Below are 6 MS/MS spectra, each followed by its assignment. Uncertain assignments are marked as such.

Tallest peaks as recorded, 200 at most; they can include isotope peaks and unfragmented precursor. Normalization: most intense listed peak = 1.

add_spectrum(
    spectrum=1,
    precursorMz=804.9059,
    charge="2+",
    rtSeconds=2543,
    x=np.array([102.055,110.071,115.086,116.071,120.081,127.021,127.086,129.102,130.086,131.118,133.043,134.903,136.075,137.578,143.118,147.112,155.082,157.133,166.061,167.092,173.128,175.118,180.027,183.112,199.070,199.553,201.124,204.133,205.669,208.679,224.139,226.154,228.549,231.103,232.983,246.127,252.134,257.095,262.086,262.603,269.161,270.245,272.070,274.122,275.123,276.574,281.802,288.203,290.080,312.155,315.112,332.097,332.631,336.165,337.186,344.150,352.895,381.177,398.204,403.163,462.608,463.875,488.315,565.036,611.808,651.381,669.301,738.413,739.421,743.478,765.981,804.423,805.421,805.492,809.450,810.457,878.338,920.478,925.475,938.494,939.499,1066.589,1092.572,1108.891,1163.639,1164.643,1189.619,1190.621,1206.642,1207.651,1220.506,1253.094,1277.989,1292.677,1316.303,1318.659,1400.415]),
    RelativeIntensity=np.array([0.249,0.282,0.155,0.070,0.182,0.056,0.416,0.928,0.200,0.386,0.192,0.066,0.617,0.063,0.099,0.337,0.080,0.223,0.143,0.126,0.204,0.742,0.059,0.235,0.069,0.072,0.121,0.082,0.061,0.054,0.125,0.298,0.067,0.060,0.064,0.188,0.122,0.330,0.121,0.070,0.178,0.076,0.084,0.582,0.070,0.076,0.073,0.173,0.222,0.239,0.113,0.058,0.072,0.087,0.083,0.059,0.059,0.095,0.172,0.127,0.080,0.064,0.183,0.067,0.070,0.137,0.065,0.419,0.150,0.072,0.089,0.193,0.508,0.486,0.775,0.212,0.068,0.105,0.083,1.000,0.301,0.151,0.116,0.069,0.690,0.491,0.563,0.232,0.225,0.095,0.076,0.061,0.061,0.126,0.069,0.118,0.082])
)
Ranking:
  LC[Carbamidomethyl]EPK[Carbamyl]EASYSLIR | leaning
  [Carbamyl]-LC[Carbamidomethyl]EPKEASYSLIR | doubtful
The doubt is over which residue is modified.
Peak labels, taking the likeliest candidate:
| m/z | ion |
|---|---|
| 175.118 | y1 +R |
| 288.203 | y2 +I |
| 488.315 | y4 +SL |
| 651.381 | y5 +Y |
| 738.413 | y6 +S |
| 809.450 | y7 +A |
| 938.494 | y8 +E |
| 1206.642 | y10 +PK[Carbamyl] |
| 274.122 | b2 +LC[Carbamidomethyl] |
| 403.163 | b3 +E |
| 920.478 | y8-H2O |
| 1092.572 | y9-NH3 |
| 1189.619 | y10-NH3 |
| 1318.659 | y11-NH3 |
| 246.127 | a2 |
| 398.204 | EPK[Carbamyl] internal |
| 102.055 | immonium E |
| 133.043 | immonium C(cam) |
| 136.075 | immonium Y |
| 275.123 | b2 M+1 |
| 739.421 | y6 M+1 |
| 810.457 | y7 M+1 |
| 939.499 | y8 M+1 |
| 1190.621 | y10-NH3 M+1 |
| 1207.651 | y10 M+1 |

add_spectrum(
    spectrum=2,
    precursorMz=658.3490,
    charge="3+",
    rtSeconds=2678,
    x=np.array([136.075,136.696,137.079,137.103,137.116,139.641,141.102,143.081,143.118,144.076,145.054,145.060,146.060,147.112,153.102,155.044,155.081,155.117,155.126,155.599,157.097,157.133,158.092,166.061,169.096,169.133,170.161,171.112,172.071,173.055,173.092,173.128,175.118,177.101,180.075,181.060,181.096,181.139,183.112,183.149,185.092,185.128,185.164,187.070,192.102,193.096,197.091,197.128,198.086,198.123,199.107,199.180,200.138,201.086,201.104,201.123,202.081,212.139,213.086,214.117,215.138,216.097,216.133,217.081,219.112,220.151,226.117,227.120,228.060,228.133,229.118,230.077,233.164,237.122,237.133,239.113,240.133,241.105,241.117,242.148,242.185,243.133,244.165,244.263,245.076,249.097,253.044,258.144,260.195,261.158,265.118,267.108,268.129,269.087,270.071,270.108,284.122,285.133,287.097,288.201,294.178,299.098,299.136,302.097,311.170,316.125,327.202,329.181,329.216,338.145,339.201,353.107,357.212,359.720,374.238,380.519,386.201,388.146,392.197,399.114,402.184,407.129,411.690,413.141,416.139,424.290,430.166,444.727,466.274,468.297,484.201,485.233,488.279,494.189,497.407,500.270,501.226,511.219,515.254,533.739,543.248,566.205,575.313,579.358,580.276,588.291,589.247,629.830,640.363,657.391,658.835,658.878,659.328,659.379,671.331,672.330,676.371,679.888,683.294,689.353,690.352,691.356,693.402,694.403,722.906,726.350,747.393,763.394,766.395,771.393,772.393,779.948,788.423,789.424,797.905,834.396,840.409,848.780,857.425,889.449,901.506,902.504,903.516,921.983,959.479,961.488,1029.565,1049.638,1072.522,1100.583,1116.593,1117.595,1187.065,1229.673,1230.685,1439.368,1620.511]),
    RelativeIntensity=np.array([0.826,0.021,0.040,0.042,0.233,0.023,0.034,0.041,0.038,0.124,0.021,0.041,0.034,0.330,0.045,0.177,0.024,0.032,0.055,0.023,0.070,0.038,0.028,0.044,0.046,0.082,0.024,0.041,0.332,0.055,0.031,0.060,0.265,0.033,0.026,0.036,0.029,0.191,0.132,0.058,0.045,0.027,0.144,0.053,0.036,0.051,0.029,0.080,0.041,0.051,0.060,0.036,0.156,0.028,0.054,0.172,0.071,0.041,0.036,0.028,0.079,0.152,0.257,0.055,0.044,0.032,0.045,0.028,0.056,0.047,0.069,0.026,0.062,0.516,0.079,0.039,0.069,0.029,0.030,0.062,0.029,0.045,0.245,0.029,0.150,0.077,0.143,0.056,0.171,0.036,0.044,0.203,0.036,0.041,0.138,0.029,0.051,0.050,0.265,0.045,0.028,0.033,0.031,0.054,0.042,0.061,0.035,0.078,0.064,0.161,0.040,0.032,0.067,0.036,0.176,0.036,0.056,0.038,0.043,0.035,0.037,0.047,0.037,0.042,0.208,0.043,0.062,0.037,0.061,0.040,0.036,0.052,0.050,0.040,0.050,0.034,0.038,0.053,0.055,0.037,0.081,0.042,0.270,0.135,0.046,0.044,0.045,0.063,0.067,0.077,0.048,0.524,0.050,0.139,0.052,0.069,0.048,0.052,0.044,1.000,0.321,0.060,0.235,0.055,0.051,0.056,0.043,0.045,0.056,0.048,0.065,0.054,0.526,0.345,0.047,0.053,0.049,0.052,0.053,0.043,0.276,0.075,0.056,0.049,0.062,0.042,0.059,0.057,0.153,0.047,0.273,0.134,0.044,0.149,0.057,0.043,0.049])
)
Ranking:
  NGDEISKLSQLVNSNNLK | confident
Peak labels:
| m/z | ion |
|---|---|
| 147.112 | y1 +K |
| 260.195 | y2 +L |
| 374.238 | y3 +N |
| 488.279 | y4 +N |
| 575.313 | y5 +S |
| 689.353 | y6 +N |
| 788.423 | y7 +V |
| 901.506 | y8 +L |
| 1029.565 | y9 +Q |
| 1116.593 | y10 +S |
| 1229.673 | y11 +L |
| 722.906 | y13^2 +SK |
| 172.071 | b2 +NG |
| 287.097 | b3 +D |
| 416.139 | b4 +E |
| 857.425 | b8 |
| 1072.522 | b10 +SQ |
| 242.185 | y2-H2O |
| 357.212 | y3-NH3 |
| 672.330 | y6-NH3 |
| 771.393 | y7-NH3 |
| 386.201 | y7-NH3^2 |
| 155.044 | b2-NH3 |
| 269.087 | b3-H2O |
| 270.071 | b3-NH3 |
| 399.114 | b4-NH3 |
| 840.409 | b8-NH3 |
| 144.076 | a2 |
| 388.146 | a4 |
| 145.060 | GD-CO internal |
| 173.055 | GD internal |
| 173.128 | IS-CO internal |
| 183.112 | IS-H2O internal |
| 198.086 | SQ-H2O internal |
| 198.123 | SK-H2O internal |
| 200.138 | NL-CO internal |
| 201.123 | IS internal |
| 202.081 | NS internal |
| 214.117 | VN internal |
| 215.138 | EI-CO internal |
| 216.097 | SQ internal |
| 216.133 | SK internal |
| 217.081 | DE-CO internal |
| 228.133 | NL internal |
| 242.148 | QL internal |
| 243.133 | EI internal |
| 245.076 | DE internal |
| 302.097 | GDE internal |
| 311.170 | LSQ-H2O internal |
| 316.125 | NSN internal |
| 327.202 | LVN internal |
| 329.181 | LSQ internal |
| 329.216 | ISK internal |
| 430.166 | NSNN internal |
| 690.352 | y6 M+1 |
| 691.356 | y6 M+2 |
| 789.424 | y7 M+1 |
| 902.504 | y8 M+1 |
| 1117.595 | y10 M+1 |
| 1230.685 | y11 M+1 |

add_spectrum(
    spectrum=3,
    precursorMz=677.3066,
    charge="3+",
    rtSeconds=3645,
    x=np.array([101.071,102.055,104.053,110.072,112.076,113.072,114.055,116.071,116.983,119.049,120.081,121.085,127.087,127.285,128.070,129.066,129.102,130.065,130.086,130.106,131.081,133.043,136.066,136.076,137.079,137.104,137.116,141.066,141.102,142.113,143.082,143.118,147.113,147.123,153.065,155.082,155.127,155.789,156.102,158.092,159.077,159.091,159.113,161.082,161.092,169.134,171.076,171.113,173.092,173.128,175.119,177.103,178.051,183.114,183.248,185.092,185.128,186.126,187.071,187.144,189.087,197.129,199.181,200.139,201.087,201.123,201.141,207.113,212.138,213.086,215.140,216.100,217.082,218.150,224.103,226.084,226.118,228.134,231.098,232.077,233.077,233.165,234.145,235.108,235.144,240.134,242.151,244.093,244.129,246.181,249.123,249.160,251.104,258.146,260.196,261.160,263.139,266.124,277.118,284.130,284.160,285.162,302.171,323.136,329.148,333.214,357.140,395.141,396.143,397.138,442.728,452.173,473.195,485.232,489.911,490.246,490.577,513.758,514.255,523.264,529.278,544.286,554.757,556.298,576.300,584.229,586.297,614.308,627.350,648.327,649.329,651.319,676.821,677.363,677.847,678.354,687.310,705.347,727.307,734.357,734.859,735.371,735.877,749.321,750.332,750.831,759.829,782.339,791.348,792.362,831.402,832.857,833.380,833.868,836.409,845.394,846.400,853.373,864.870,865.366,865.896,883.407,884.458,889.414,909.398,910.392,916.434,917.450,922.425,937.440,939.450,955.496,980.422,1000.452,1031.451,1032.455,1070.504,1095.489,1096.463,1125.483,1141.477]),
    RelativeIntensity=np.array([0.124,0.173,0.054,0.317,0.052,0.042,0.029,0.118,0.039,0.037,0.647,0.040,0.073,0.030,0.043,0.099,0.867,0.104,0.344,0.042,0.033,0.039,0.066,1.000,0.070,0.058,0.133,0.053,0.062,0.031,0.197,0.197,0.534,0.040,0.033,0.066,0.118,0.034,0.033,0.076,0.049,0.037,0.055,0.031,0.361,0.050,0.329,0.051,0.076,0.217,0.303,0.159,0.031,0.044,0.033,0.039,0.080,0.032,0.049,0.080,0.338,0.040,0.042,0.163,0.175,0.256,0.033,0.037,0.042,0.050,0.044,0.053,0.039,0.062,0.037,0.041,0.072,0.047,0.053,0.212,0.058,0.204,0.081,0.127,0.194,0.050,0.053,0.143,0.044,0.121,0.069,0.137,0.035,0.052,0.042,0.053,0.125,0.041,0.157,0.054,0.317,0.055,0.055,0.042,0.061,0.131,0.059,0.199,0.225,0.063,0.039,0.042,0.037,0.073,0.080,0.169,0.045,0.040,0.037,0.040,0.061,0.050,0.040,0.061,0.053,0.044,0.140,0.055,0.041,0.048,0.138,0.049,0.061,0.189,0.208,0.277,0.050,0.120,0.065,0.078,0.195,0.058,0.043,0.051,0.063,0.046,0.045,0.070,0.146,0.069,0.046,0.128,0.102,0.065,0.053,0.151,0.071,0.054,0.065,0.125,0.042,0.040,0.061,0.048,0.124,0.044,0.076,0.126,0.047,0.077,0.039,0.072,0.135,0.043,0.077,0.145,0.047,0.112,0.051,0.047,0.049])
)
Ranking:
  TSLFENDKDAGM[Oxidation]ENESVK | confident
Peak labels:
| m/z | ion |
|---|---|
| 147.113 | y1 +K |
| 246.181 | y2 +V |
| 333.214 | y3 +S |
| 576.300 | y5 +NE |
| 705.347 | y6 +E |
| 909.398 | y8 +GM[Oxidation] |
| 791.348 | y14^2 |
| 864.870 | y15^2 +F |
| 189.087 | b2 +TS |
| 302.171 | b3 +L |
| 129.102 | y1-H2O |
| 130.086 | y1-NH3 |
| 845.394 | y8-CH4SO |
| 916.434 | y9-CH4SO |
| 782.339 | y14-H2O^2 |
| 171.076 | b2-H2O |
| 284.160 | b3-H2O |
| 1032.455 | b9-H2O |
| 161.092 | a2 |
| 244.093 | DAG internal |
| 102.055 | immonium E |
| 104.053 | immonium M |
| 120.081 | immonium F |
| 121.085 | immonium F M+1 |
| 130.106 | y1-H2O M+1 |
| 285.162 | b3-H2O M+1 |
| 846.400 | y8-CH4SO M+1 |
| 865.366 | y15^2 M+1 |

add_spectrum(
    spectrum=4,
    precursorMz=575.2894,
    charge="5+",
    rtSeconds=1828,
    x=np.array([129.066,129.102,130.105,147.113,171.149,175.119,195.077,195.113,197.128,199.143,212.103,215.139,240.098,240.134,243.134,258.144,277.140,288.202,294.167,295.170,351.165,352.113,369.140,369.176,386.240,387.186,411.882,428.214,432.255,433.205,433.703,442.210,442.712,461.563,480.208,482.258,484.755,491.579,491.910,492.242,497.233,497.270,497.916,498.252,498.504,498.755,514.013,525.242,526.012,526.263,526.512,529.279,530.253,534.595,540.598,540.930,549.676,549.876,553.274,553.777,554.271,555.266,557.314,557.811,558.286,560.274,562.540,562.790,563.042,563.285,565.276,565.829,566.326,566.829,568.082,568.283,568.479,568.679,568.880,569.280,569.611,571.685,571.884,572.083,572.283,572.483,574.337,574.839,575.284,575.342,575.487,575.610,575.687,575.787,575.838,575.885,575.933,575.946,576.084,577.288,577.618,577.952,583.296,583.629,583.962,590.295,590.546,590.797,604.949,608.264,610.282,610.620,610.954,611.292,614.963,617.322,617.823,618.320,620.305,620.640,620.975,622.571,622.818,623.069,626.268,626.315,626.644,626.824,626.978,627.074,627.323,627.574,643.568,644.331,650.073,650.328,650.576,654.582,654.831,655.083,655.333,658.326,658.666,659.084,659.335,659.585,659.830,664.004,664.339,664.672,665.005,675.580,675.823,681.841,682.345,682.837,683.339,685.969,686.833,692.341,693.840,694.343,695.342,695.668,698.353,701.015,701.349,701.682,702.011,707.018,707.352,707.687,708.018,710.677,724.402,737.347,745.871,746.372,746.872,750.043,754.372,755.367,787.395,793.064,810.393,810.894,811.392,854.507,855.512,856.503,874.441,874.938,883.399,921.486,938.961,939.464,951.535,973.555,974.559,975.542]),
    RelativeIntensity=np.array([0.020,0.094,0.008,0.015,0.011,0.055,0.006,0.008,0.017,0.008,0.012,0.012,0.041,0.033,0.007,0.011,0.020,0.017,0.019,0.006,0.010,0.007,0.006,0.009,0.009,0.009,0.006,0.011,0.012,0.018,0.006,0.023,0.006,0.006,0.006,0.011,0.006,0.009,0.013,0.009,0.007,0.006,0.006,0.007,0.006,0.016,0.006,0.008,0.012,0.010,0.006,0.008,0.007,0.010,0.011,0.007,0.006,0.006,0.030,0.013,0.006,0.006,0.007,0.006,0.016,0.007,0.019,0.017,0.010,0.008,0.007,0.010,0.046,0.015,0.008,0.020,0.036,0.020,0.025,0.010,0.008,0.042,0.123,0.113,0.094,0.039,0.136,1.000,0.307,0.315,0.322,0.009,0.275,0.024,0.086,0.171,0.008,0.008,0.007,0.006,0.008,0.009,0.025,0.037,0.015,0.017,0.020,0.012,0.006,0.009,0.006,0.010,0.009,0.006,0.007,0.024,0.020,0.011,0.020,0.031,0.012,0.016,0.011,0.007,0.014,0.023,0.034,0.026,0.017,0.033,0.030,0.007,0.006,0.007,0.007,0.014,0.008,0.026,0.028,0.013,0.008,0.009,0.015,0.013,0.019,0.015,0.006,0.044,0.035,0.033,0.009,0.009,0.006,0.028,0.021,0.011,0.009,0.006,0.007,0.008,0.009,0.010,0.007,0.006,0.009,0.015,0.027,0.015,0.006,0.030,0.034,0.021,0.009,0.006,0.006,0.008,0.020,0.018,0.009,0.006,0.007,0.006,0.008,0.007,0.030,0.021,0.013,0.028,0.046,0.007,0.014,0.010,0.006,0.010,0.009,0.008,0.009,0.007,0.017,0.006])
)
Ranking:
  [Gln->pyro-Glu]-QQEKEKELEKEQEKQREMEKER | confident
Peak labels:
| m/z | ion |
|---|---|
| 175.119 | y1 +R |
| 432.255 | y3 +KE |
| 692.341 | y5 +ME |
| 553.274 | y8^2 +QRE |
| 617.322 | y9^2 +K |
| 411.882 | y9^3 |
| 681.841 | y10^2 +E |
| 745.871 | y11^2 +Q |
| 810.393 | y12^2 +E |
| 540.598 | y12^3 |
| 874.441 | y13^2 +K |
| 583.296 | y13^3 |
| 938.961 | y14^2 +E |
| 626.315 | y14^3 |
| 664.004 | y15^3 +L |
| 707.018 | y16^3 +E |
| 240.098 | b2 +[Gln->pyro-Glu]-QQ |
| 369.140 | b3 +E |
| 497.233 | b4 +K |
| 754.372 | b6 +EK |
| 442.210 | b7^2 +E |
| 498.755 | b8^2 +L |
| 627.323 | b10^2 +EK |
| 461.563 | b11^3 +E |
| 352.113 | b3-NH3 |
| 480.208 | b4-NH3 |
| 608.264 | b5-H2O |
| 737.347 | b6-NH3 |
| 369.176 | b6-NH3^2 |
| 433.205 | b7-H2O^2 |
| 212.103 | a2 |
| 571.685 | precursor-H2O^5 |
| 571.884 | precursor-NH3^5 |
| 575.284 | precursor^5 |
| 386.240 | KEK internal |
| 387.186 | EKE internal |
| 433.703 | b7-H2O^2 M+1 |
| 442.712 | b7^2 M+1 |
| 540.930 | y12^3 M+1 |
| 553.777 | y8^2 M+1 |
| 572.083 | precursor-NH3^5 M+1 |
| 572.283 | precursor-NH3^5 M+2 |
| 572.483 | precursor-NH3^5 M+3 |
| 575.487 | precursor^5 M+1 |
| 575.687 | precursor^5 M+2 |
| 575.885 | precursor^5 M+3 |
| 583.629 | y13^3 M+1 |
| 583.962 | y13^3 M+2 |
| 617.823 | y9^2 M+1 |
| 618.320 | y9^2 M+2 |
| 664.339 | y15^3 M+1 |
| 664.672 | y15^3 M+2 |
| 665.005 | y15^3 M+3 |
| 682.345 | y10^2 M+1 |
| 707.352 | y16^3 M+1 |
| 707.687 | y16^3 M+2 |
| 708.018 | y16^3 M+3 |
| 746.372 | y11^2 M+1 |
| 746.872 | y11^2 M+2 |
| 810.894 | y12^2 M+1 |
| 811.392 | y12^2 M+2 |
| 874.938 | y13^2 M+1 |
| 939.464 | y14^2 M+1 |

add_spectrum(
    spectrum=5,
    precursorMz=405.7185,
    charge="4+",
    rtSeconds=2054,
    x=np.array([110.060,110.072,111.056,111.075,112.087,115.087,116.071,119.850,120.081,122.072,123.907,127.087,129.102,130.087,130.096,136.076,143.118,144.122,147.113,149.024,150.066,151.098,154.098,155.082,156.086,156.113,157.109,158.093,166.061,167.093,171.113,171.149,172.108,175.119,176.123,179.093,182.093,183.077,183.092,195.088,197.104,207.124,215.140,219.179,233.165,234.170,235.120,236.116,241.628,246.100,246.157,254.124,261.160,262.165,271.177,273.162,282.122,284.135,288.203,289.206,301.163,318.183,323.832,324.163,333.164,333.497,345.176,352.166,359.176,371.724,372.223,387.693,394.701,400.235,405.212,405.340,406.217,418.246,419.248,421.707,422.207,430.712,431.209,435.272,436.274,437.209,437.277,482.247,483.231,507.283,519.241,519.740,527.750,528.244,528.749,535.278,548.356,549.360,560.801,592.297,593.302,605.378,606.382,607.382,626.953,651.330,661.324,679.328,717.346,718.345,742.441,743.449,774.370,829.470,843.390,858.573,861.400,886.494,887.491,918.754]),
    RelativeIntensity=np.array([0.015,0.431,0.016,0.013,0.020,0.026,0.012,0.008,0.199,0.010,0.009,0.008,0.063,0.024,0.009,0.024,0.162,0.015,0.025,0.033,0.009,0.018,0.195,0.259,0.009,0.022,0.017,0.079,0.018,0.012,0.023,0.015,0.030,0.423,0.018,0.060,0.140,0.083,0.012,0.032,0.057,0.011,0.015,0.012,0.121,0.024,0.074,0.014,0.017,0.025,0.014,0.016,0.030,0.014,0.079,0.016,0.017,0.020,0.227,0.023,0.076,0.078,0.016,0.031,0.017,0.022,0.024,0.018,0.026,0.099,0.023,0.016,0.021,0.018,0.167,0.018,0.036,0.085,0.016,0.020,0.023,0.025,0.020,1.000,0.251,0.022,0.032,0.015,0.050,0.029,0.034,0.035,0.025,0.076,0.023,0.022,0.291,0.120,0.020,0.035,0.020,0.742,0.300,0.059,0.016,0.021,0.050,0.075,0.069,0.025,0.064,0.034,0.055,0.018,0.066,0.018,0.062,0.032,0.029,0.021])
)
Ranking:
  QASGRPHGSHGLFLR | confident
Peak labels:
| m/z | ion |
|---|---|
| 175.119 | y1 +R |
| 288.203 | y2 +L |
| 435.272 | y3 +F |
| 548.356 | y4 +L |
| 605.378 | y5 +G |
| 742.441 | y6 +H |
| 371.724 | y6^2 |
| 829.470 | y7 +S |
| 886.494 | y8 +G |
| 560.801 | y10^2 +PH |
| 157.109 | y1-H2O |
| 158.093 | y1-NH3 |
| 271.177 | y2-NH3 |
| 418.246 | y3-NH3 |
| 182.093 | b2-H2O |
| 183.077 | b2-NH3 |
| 482.247 | b5-H2O |
| 483.231 | b5-NH3 |
| 241.628 | b5-H2O^2 |
| 717.346 | b7-NH3 |
| 359.176 | b7-NH3^2 |
| 774.370 | b8-NH3 |
| 861.400 | b9-NH3 |
| 430.712 | b9-H2O^2 |
| 527.750 | b11-H2O^2 |
| 528.244 | b11-NH3^2 |
| 172.108 | a2 |
| 143.118 | GL-CO internal |
| 167.093 | HG-CO internal |
| 171.113 | GL internal |
| 195.088 | HG internal |
| 207.124 | PH-CO internal |
| 233.165 | LF-CO internal |
| 235.120 | PH internal |
| 261.160 | LF internal |
| 282.122 | HGS internal |
| 301.163 | SGR internal |
| 318.183 | GLF internal |
| 110.072 | immonium H |
| 112.087 | immonium R-NH3 |
| 120.081 | immonium F |
| 111.075 | immonium H M+1 |
| 144.122 | GL-CO internal M+1 |
| 176.123 | y1 M+1 |
| 234.170 | LF-CO internal M+1 |
| 289.206 | y2 M+1 |
| 372.223 | y6^2 M+1 |
| 419.248 | y3-NH3 M+1 |
| 436.274 | y3 M+1 |
| 437.277 | y3 M+2 |
| 528.749 | b11-NH3^2 M+1 |
| 549.360 | y4 M+1 |
| 606.382 | y5 M+1 |
| 607.382 | y5 M+2 |
| 718.345 | b7-NH3 M+1 |
| 743.449 | y6 M+1 |
| 887.491 | y8 M+1 |

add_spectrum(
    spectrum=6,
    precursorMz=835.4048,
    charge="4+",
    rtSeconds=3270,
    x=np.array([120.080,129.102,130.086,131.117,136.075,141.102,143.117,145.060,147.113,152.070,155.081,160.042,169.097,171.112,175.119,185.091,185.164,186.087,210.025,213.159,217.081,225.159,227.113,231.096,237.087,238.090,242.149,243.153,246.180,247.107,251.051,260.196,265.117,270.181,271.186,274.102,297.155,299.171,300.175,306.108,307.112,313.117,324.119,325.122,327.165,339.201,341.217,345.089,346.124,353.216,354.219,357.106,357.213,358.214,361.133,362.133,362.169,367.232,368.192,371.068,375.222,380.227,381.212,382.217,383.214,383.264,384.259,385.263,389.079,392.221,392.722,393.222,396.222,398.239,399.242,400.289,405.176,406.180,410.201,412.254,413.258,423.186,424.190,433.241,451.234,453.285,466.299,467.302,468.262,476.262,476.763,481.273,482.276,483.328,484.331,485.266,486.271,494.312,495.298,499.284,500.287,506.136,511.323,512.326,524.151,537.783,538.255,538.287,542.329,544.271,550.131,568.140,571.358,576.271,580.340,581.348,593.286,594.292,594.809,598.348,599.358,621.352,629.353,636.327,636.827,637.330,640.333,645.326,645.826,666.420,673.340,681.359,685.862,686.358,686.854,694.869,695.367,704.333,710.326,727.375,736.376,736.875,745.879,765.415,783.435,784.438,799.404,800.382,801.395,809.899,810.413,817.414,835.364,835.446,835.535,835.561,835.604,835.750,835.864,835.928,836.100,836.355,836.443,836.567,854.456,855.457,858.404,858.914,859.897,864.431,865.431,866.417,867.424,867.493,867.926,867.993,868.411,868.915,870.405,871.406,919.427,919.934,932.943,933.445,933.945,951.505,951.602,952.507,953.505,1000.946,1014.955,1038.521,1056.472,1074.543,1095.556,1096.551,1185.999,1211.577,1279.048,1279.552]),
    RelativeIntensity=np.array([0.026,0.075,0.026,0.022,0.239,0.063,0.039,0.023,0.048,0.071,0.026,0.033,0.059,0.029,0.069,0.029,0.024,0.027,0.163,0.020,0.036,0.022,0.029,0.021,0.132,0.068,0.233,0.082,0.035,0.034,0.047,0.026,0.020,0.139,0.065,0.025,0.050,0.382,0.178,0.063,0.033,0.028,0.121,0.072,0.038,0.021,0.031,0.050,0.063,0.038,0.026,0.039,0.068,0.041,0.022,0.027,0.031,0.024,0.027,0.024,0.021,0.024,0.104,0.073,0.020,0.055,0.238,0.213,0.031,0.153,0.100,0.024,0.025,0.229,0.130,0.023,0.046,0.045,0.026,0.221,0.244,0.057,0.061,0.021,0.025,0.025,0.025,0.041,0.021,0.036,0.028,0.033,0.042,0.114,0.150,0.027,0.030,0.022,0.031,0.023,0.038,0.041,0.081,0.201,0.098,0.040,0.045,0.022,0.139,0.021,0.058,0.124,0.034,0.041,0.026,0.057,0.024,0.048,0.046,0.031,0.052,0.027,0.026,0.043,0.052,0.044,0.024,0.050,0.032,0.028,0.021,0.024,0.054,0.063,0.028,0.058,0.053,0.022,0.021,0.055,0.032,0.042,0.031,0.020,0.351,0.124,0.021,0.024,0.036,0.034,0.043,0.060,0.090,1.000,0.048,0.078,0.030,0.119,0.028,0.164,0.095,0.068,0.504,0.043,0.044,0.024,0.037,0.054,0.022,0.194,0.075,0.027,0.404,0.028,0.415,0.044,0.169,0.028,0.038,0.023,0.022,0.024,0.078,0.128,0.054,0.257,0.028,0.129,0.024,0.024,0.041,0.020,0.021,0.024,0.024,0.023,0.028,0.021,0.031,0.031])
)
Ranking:
  SRPEAVSHPLNTVTEDMYTN[Deamidated]GSPAPGSPAQVK | fairly confident
Peak labels:
| m/z | ion |
|---|---|
| 147.113 | y1 +K |
| 246.180 | y2 +V |
| 542.329 | y5 +PAQ |
| 629.353 | y6 +S |
| 783.435 | y8 +PG |
| 392.221 | y8^2 |
| 476.262 | y10^2 +PA |
| 933.445 | y27^3 |
| 640.333 | b6 |
| 727.375 | b7 +S |
| 864.431 | b8 +H |
| 537.783 | b10^2 +PL |
| 594.809 | b11^2 +N |
| 645.326 | b12^2 +T |
| 694.869 | b13^2 +V |
| 867.424 | b16^2 +TED |
| 932.943 | b17^2 +M |
| 129.102 | y1-H2O |
| 130.086 | y1-NH3 |
| 357.213 | y3-NH3 |
| 765.415 | y8-H2O |
| 383.214 | y8-H2O^2 |
| 227.113 | b2-NH3 |
| 636.327 | b12-H2O^2 |
| 636.827 | b12-NH3^2 |
| 685.862 | b13-H2O^2 |
| 686.358 | b13-NH3^2 |
| 736.875 | b14-NH3^2 |
| 801.395 | b15-NH3^2 |
| 858.914 | b16-NH3^2 |
| 274.102 | TN[Deamidated]G internal |
| 297.155 | PAQ internal |
| 299.171 | AQV internal |
| 346.124 | TED internal |
| 361.133 | TN[Deamidated]GS internal |
| 396.222 | PAQV internal |
| 410.201 | PAPGS internal |
| 136.075 | immonium Y |
| 300.175 | AQV internal M+1 |
| 392.722 | y8^2 M+1 |
| 393.222 | y8^2 M+2 |
| 476.763 | y10^2 M+1 |
| 538.287 | b10^2 M+1 |
| 637.330 | b12-NH3^2 M+1 |
| 645.826 | b12^2 M+1 |
| 686.854 | b13-NH3^2 M+1 |
| 695.367 | b13^2 M+1 |
| 784.438 | y8 M+1 |
| 865.431 | b8 M+1 |
| 867.926 | b16^2 M+1 |

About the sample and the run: This sample is of Homo sapiens origin. The peptides come from proteins digested with trypsin. The technique used to fragment the peptides was HCD.